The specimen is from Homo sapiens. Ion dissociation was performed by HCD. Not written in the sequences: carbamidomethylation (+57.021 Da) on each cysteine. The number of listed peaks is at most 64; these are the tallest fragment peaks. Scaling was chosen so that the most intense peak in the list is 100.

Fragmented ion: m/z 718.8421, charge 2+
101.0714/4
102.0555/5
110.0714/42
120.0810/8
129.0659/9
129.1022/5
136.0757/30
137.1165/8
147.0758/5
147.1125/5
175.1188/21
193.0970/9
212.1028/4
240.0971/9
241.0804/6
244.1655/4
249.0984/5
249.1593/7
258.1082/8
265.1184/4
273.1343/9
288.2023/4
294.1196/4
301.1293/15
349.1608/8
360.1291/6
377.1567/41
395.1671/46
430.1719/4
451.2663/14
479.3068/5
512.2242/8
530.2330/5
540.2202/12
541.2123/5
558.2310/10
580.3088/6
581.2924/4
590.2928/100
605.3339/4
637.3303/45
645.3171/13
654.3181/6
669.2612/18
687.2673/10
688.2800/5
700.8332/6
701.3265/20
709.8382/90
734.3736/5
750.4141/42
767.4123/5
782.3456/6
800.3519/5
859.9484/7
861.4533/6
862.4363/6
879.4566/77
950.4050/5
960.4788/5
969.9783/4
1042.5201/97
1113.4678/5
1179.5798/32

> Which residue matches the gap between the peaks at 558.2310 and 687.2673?
Here the gap is 129.0363, a match for glutamate (E) with its residue mass of 129.0426.

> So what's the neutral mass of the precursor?
Using (m/z − 1.00728) × 2, the mass is 1435.670 Da.

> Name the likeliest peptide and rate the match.
EQHYELGEYIR
Match confidence: very strong, 99%
Next best: none close

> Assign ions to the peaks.
175.12 y1, 288.20 y2, 451.27 y3, 580.31 y4, 637.33 y5, 750.41 y6, 879.46 y7, 1042.52 y8, 1179.58 y9, 590.29 y9++, 654.32 y10++, 258.11 b2, 395.17 b3, 558.23 b4, 687.27 b5, 800.35 b6, 861.45 y7-H2O, 862.44 y7-NH3, 581.29 y9-H2O++, 645.32 y10-H2O++, 240.10 b2-H2O, 241.08 b2-NH3, 377.16 b3-H2O, 540.22 b4-H2O, 669.26 b5-H2O, 782.35 b6-H2O, 102.06 a1, 530.23 a4, 709.84 p-H2O++, 273.13 internal-HY-CO, 301.13 internal-HY, 430.17 internal-HYE, 101.07 immonium Q, 110.07 immonium H, 136.08 immonium Y

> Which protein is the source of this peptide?
Prostatic acid phosphatase (ACP3, P15309), residues 76 to 86.

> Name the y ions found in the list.
y1, y2, y3, y4, y5, y6, y7, y8, y9 and y10.

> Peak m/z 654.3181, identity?
mz=654.3181; ion=y10++; description=the last 10 residues (QHYELGEYIR), charge 2+